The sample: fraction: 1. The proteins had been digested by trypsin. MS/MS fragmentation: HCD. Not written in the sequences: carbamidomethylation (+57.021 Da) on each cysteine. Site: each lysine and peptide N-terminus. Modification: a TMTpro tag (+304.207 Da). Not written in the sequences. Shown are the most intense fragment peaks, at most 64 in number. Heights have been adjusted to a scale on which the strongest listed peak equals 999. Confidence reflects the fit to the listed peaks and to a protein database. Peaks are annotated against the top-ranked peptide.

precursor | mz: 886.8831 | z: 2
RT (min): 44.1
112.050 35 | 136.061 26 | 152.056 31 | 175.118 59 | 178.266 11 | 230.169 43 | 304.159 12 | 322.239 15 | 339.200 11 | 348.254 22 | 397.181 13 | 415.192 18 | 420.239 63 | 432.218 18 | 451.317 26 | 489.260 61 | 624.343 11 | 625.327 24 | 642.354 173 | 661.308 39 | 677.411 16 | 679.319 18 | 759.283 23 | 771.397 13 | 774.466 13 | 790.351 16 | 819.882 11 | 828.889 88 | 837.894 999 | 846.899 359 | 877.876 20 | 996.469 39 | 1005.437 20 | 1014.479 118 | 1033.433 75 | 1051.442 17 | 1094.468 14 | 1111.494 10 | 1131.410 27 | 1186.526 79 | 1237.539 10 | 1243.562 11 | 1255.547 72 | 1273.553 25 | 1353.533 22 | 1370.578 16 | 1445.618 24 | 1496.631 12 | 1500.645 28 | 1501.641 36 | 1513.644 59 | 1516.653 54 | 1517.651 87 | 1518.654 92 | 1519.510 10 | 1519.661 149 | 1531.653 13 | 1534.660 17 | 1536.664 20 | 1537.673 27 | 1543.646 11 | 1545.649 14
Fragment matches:
175.118,y1
304.159,y2
432.218,y3
642.354,y5
771.397,y6
1014.479,y8
1186.526,y10
1353.533,y11
420.239,b1
759.283,b4
1131.410,b7
415.192,y3-NH3
624.343,y5-H2O
625.327,y5-NH3
996.469,y8-H2O
1111.494,y9-H2O
1255.547,y11-H3PO4
489.260,b2-H3PO4
661.308,b4-H3PO4
790.351,b5-H3PO4
1033.433,b7-H3PO4
1243.562,b9-H3PO4
837.894,p-H3PO4^2
877.876,p-H2O^2
339.200,internal PIQ
Suggested sequence: DS(ph)GDENEPIQER
Probability: 0.99
Mods: phosphorylation on S2; Monoisotopic mass: 1771.7586 Da; Precursor mass error: -3.9 ppm; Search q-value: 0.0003